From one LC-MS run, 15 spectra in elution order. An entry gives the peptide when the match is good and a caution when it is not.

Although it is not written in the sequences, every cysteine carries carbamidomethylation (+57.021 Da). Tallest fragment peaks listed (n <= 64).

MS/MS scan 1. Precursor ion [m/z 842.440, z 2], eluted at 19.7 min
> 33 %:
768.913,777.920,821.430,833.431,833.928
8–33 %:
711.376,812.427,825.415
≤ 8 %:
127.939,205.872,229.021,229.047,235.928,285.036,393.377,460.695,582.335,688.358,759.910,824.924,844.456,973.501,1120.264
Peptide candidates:
- KPRAEEERRIAAEE	very likely, 90%
Chemical formula: C69H118N24O25
Intensity explained: 60%
Residues the ladder does not order: K1-E5, R9-E13
Peak annotations: {"prec-NH3^2": 833.928, "b13^2": 768.913, "prec-H2O^2": 833.431, "b6": 711.376, "y7": 844.456, "b5": 582.335, "b13-H2O^2": 759.910, "y8": 973.501, "y6": 688.358}

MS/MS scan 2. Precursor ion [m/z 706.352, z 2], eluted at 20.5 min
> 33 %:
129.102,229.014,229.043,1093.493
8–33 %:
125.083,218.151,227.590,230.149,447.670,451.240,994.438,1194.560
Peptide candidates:
- KANHPMDAEVTKA	very likely, 90%
Chemical formula: C59H98N18O20S
Intensity explained: 34%
Residues the ladder does not order: K1-H4, P5-E9, K12-A13
Peak annotations: {"b10": 1093.493, "b9": 994.438, "b11": 1194.560, "b4": 451.240, "y2": 218.151}

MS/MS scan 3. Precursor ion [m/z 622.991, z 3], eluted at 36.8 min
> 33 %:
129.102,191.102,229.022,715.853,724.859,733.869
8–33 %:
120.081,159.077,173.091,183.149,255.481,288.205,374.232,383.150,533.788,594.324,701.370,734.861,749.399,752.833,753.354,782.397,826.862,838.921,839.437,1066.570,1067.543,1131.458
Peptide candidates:
- KKSHSSPSLNPDTSPITA	very likely, 90%
Chemical formula: C79H131N23O29
Intensity explained: 54%
Residues the ladder does not order: S3-S8, L9-N10, P11-S14, T17-A18
Peak annotations: {"b2^2": 129.102, "y2": 191.102, "b14^2": 733.869, "b14-H2O^2": 724.859, "b10^2": 533.788, "b10": 1066.570, "b8": 839.437, "y15-H2O^2": 753.354, "b15^2": 782.397, "b16^2": 838.921, "y2-H2O": 173.091}

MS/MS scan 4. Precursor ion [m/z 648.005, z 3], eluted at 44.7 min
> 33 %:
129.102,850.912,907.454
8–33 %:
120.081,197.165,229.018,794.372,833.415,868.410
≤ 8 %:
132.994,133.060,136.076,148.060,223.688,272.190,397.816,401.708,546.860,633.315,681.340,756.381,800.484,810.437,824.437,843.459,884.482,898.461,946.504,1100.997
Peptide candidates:
- KILYARDVDQRSTTFE	very likely, 90%
Chemical formula: C85H136N24O28
Intensity explained: 56%
Residues the ladder does not order: Y4-D9, Q10-T14
Peak annotations: {"y14^2": 850.912, "y15^2": 907.454, "y13^2": 794.372, "y7": 868.410, "F immonium": 120.081, "b14^2": 824.437, "y1": 148.060, "b7-NH3": 843.459, "Y immonium": 136.076}

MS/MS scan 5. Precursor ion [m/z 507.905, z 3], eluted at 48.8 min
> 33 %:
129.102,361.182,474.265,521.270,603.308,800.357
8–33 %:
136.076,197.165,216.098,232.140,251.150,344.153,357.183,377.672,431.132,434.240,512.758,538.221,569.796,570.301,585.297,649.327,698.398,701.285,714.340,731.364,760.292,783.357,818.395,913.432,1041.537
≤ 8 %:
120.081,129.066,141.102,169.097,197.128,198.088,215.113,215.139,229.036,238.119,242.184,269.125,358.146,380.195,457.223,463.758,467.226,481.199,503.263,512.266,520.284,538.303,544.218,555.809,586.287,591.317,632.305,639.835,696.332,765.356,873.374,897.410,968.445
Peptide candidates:
- KGTFSQLSELHCD	near certain, 99%
Chemical formula: C64H100N18O23S
Intensity explained: 22%
Residues the ladder does not order: K1-F4, S8-E9, H11-D13
Peak annotations: {"b5": 521.270, "y6": 760.292, "y3": 431.132, "b6": 649.327, "b4": 434.240, "int. SELH": 467.226, "b2-NH3": 169.097, "F immonium": 120.081, "y4": 544.218, "int. ELH": 380.195, "b5-H2O": 503.263, "y7": 873.374, "b6-NH3": 632.305}
Likely interfering peptide: KIVYGHLDDPASQEIERG [z=4] - y2 232.140, b2 242.184, y3 361.182, y4 474.265, y5 603.308, b6 698.398, y6 731.364, y7 818.395, b9 1041.537

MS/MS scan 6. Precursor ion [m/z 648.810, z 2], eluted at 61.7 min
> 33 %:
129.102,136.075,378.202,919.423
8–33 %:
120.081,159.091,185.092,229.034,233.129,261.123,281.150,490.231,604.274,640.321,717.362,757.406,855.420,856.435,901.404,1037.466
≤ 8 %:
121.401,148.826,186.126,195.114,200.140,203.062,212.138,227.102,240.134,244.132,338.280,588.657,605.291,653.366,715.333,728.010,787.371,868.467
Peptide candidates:
- KM(+15.99)DVGGLSDPYV	very likely, 90%
Chemical formula: C56H89N13O20S
Intensity explained: 44%
Residues the ladder does not order: K1-V4, S8-D9, Y11-V12
Peak annotations: {"b9": 919.423, "Y immonium": 136.075, "y3": 378.202, "b9-CH4SO": 855.420, "b7": 717.362, "b6": 604.274, "b9-H2O": 901.404, "y2": 281.150, "b4": 490.231, "b8-NH3": 787.371, "b7-CH4SO": 653.366, "b2-CH4SO": 212.138}

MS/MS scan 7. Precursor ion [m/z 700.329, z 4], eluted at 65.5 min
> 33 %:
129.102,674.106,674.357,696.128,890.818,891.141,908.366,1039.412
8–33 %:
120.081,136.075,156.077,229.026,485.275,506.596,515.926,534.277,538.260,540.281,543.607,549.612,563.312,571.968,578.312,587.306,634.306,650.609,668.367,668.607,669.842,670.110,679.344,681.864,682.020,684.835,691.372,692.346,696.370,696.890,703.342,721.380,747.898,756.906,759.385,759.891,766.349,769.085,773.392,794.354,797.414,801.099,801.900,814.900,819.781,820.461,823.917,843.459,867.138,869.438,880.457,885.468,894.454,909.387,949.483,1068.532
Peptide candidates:
- KLQDPFSLYRCHTIMNCTRTCP	very likely, 90%
Chemical formula: C118H188N36O35S4
Intensity explained: 22%
Residues the ladder does not order: K1-D4, P5-H12, N16-C17, T18-P22
Peak annotations: {"y8": 1039.412, "y7": 908.366, "b13^3": 549.612, "b12^2": 773.392, "F immonium": 120.081, "y5": 634.306, "b13-H2O^2": 814.900, "b4": 485.275, "Y immonium": 136.075, "b14^2": 880.457, "b13^2": 823.917, "b12^3": 515.926, "b14^3": 587.306}

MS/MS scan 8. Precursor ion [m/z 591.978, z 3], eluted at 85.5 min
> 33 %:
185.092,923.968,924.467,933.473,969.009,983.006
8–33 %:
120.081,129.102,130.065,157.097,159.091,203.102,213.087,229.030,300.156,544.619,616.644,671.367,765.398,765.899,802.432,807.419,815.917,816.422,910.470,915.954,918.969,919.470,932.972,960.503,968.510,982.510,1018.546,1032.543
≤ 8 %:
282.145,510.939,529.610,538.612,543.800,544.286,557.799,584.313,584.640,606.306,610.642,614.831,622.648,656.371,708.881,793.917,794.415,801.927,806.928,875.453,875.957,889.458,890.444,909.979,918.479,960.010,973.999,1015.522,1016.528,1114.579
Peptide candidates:
- KILDKCNEIINWLD	toss-up, 60%
Peak annotations: {"W immonium": 159.091, "b11^2": 671.367, "b9^2": 557.799, "b9": 1114.579}

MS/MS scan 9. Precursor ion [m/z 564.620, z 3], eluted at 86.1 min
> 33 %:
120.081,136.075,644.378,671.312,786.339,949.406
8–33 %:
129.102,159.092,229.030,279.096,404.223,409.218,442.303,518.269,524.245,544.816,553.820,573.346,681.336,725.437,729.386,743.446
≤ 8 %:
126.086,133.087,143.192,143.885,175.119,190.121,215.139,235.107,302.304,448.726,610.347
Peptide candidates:
- KTLVMAVYDFDRFS	near certain, 99%
Chemical formula: C78H118N18O22S
Intensity explained: 71%
Residues the ladder does not order: K1-V4, R12-S14
Peak annotations: {"Y immonium": 136.075, "y6": 786.339, "y5": 671.312, "y7": 949.406, "b6": 644.378, "F immonium": 120.081, "b7": 743.446, "y4": 524.245, "b5": 573.346, "y3": 409.218, "b4": 442.303, "int. YD": 279.096, "b7-H2O": 725.437, "int. TL": 215.139, "y2-H2O": 235.107}

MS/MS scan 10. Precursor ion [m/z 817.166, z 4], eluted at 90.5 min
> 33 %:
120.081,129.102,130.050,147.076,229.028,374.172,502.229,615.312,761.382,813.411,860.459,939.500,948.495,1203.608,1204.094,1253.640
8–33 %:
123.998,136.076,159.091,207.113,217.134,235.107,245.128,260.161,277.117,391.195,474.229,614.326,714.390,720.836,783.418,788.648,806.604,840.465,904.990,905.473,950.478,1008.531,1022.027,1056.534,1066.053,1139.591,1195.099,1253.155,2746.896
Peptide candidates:
- KTTIKKNTLNPYYNESFSFEVPFEQIQ	very likely, 90%
Chemical formula: C151H225N35O46
Intensity explained: 63%
Residues the ladder does not order: K1-N14, S18-E20, P22-Q25
Peak annotations: {"F immonium": 120.081, "y1": 147.076, "int. PFEQ": 502.229, "y6": 761.382, "b16^2": 948.495, "y1-NH3": 130.050, "int. PFEQI": 615.312, "int. PFE": 374.172, "b20^2": 1203.608, "b16-H2O^2": 939.500, "y7": 860.459, "int. PF": 245.128, "b21^2": 1253.155, "Y immonium": 136.076, "b15^2": 904.990, "y2": 260.161, "b20-NH3^2": 1195.099, "int. PF-CO": 217.134, "int. FE": 277.117, "b18-H2O^2": 1056.534, "b17^2": 1022.027, "int. SF-CO": 207.113, "b14^2": 840.465, "int. SF": 235.107}

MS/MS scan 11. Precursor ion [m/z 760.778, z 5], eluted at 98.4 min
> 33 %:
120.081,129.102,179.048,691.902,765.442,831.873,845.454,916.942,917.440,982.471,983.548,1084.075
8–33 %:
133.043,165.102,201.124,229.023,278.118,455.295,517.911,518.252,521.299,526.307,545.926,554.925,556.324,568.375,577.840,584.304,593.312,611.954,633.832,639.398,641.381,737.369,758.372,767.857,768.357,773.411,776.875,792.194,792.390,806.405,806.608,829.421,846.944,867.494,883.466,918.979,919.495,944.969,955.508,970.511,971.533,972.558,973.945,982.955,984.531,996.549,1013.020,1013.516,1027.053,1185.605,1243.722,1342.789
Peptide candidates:
- KEGSTHNWQHITDQIGMFCFTGLKPEQVERLI	very likely, 90%
Chemical formula: C168H259N47O50S2
Intensity explained: 41%
Residues the ladder does not order: K1-D13, G22-L23, P25-I32
Peak annotations: {"F immonium": 120.081, "y8": 983.548, "b16^2 isotope": 917.440, "b16^2": 916.942, "y13^2": 765.442, "b14^2": 831.873, "y14^2": 845.454, "y12^2": 691.902, "b17^2": 982.471, "y17^2 isotope": 1013.516, "b14^3": 554.925, "y15^2": 918.979, "y17^2": 1013.020, "y11^2": 641.381, "b13^2 isotope": 768.357, "b13^2": 767.857, "y9^2": 556.324, "b17-NH3^2": 973.945, "C(cam) immonium": 133.043}

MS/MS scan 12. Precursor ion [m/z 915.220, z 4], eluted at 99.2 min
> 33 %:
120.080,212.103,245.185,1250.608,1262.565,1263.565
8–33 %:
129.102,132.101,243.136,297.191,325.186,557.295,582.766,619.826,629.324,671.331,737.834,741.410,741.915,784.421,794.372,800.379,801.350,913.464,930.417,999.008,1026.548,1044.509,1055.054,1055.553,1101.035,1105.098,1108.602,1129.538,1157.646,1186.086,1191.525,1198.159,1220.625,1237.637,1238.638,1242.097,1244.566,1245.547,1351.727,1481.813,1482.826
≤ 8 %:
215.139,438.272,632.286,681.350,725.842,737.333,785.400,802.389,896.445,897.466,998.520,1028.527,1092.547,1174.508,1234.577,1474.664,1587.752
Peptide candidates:
- KRMPCAEDYLSVVLNQLCVLHEKTPVSDRVT	toss-up, 60%
Peak annotations: {"y18^2 isotope": 1055.553, "y10-H2O^2": 557.295, "y18^2": 1055.054, "y17^2": 998.520, "b12^2": 725.842}
Likely interfering peptide: KDATNVGDEGGFAPNILENKEGLELL [z=3] - y1 132.101, y2 245.185, b6 629.324, b9 930.417, y10 1157.646, b12 1191.525, b13 1262.565, y13 1481.813

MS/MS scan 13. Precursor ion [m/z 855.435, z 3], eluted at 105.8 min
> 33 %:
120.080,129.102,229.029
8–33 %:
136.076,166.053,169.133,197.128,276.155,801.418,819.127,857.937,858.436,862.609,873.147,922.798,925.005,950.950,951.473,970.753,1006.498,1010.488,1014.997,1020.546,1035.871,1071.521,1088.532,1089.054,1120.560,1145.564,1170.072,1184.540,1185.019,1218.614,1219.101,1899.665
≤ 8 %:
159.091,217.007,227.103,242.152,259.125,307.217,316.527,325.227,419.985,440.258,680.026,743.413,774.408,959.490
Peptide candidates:
- KPVVEMDGDEMTRIIWQFIKE	very likely, 90%
Chemical formula: C115H182N28O34S2
Intensity explained: 31%
Residues the ladder does not order: V4-E5, M6-I15, K20-E21
Peak annotations: {"F immonium": 120.080, "y2": 276.155, "b17^2": 1014.997, "y16^2": 1006.498, "y18^2": 1120.560, "b18^2": 1088.532, "y20^2": 1218.614, "b15^2 isotope": 858.436, "y19^2": 1170.072, "b16^2": 950.950, "b15^2": 857.937, "W immonium": 159.091, "y2-NH3": 259.125, "b3": 325.227, "b3-H2O": 307.217}

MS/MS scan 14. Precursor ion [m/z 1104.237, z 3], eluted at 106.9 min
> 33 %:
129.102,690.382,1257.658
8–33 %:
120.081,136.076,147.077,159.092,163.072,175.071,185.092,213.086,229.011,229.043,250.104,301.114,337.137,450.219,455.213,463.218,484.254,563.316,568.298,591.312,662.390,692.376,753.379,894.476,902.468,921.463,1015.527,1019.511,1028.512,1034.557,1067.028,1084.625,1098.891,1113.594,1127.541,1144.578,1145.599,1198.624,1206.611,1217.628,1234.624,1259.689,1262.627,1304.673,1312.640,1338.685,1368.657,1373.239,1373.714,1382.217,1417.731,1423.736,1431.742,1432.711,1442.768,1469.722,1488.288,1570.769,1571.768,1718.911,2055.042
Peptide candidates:
- KSEFVVPDLELPSWLTTGNYRIESVLSSSG	near certain, 99%
Chemical formula: C149H232N36O49
Intensity explained: 57%
Residues the ladder does not order: K1-V5, P12-L15, G18-Y20, R21-V25, S29-G30
Peak annotations: {"b6": 690.382, "b11": 1257.658, "b5": 591.312, "int. PDLEL": 568.298, "W immonium": 159.092, "b10": 1144.578, "y5": 450.219, "F immonium": 120.081, "b8": 902.468, "y15 isotope": 1571.768, "y2": 163.072, "y14": 1469.722, "y15": 1570.769, "int. PDLE": 455.213, "int. SS": 175.071, "y13": 1368.657, "a5": 563.316, "y3": 250.104, "int. PD": 213.086, "b13-H2O": 1423.736, "y23^2": 1262.627, "y4": 337.137, "a6": 662.390, "int. SEFV": 463.218, "y10": 1034.557, "b9": 1015.527, "int. SS-CO": 147.077, "int. LPSW": 484.254, "int. PS": 185.092, "Y immonium": 136.076, "b10-NH3": 1127.541}

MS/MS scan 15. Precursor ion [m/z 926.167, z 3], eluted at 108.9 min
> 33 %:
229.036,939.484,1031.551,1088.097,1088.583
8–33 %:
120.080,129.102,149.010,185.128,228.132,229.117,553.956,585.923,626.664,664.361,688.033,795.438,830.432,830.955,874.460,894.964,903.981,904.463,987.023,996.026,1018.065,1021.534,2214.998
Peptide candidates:
- KDGLILTSRGPGTSFEFALAIVEALNG	toss-up, 60%
Peak annotations: {"b20^2": 1031.551, "b18^2": 939.484, "b21^2": 1088.097, "b19^2": 996.026, "b16^2": 830.432, "F immonium": 120.080, "b17^2": 903.981, "b19-H2O^2": 987.023, "int. VE": 229.117, "b17-H2O^2": 894.964, "int. AL": 185.128, "int. LN": 228.132}

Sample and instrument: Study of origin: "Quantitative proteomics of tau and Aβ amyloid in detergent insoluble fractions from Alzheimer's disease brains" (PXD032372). Organism of origin: Homo sapiens. Recorded for this sample: material: frontal cortex; clinical group: Alzheimer's disease. Proteins were proteolysed with Lys-N. Acquired on Orbitrap Eclipse with HCD.